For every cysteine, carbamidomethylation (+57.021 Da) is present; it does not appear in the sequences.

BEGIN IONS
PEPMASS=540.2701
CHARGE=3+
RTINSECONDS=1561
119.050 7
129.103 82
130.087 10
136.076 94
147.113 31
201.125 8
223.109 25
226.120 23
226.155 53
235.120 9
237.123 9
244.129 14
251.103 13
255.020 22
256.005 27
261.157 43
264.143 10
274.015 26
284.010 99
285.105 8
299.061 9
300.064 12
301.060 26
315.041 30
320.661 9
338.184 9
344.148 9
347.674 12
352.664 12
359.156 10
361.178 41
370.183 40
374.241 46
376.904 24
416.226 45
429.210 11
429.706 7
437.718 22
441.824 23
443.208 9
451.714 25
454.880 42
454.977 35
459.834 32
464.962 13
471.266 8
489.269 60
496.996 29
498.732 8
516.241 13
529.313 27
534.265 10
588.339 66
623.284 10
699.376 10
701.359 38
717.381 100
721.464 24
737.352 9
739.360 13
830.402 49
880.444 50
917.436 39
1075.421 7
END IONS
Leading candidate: KPHM[Oxidation]QTYEVDLNK (prob. 99%)
PTMs: oxidation on M4
Mass error: +3.9 ppm
Backbone bonds with an ion: 8 of 12
Protein match: Succinate dehydrogenase [ubiquinone] iron-sulfur subunit, mitochondrial (SDHB, P21912)
Species: Homo sapiens
What each peak is: 717.38 y6, 136.08 imm Y, 129.10 y1-H2O, 588.34 y5, 489.27 y4, 226.16 b2, 880.44 y7, 374.24 y3, 261.16 y2, 361.18 b6-H2O^2, 370.18 b6^2, 147.11 y1, 451.71 b7^2, 244.13 y2-NH3, 739.36 b6, 516.24 b8^2, 623.28 b10^2, 534.27 precursor-H2O^3, 130.09 y1-NH3, 699.38 y6-H2O, 235.12 internal PH, 344.15 internal EVD, 285.11 internal HM[Oxidation]

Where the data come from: This sample is of Homo sapiens origin. Fragmentation mode: HCD.